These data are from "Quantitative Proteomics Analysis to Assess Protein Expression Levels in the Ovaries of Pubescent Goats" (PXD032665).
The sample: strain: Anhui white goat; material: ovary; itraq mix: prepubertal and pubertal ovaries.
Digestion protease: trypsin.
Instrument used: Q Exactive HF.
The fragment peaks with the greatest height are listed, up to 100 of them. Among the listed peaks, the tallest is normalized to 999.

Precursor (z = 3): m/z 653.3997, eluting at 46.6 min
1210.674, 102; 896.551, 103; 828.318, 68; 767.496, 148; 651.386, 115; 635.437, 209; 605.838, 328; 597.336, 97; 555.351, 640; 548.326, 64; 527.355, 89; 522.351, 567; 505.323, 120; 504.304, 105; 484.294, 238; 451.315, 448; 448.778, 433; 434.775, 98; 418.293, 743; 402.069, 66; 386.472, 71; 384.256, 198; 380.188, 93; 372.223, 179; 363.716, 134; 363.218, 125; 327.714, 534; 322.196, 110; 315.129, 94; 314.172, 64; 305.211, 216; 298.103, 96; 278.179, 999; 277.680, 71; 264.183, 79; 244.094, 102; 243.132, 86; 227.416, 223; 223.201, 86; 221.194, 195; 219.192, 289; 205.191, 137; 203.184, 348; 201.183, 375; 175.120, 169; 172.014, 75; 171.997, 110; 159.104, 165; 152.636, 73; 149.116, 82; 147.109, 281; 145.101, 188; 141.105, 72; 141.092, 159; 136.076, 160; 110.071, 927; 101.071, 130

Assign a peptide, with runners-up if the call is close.
1) [+304.2054]-LHVLEAQDLIAK[+304.2054] - 99%

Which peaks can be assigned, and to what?
278.179 is b2++ | 110.071 is imm(H) | 418.293 is b1 | 555.351 is b2 | 522.351 is y2 | 327.714 is b3++ | 451.315 is y1 | 448.778 is b5++ | 605.838 is b8++ | 484.294 is b6++ | 305.211 is whole tag | 635.437 is y3 | 384.256 is b4++ | 767.496 is b4 | 101.071 is imm(Q) | 505.323 is y2-NH3 | 896.551 is b5 | 244.094 is internal QD | 1210.674 is b8 | 315.129 is internal AQD | 527.355 is a2 | 243.132 is internal LE | 548.326 is b7++

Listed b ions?
b1, b2, b3, b4, b5, b6, b7 and b8.

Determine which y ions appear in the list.
y1, y2 and y3.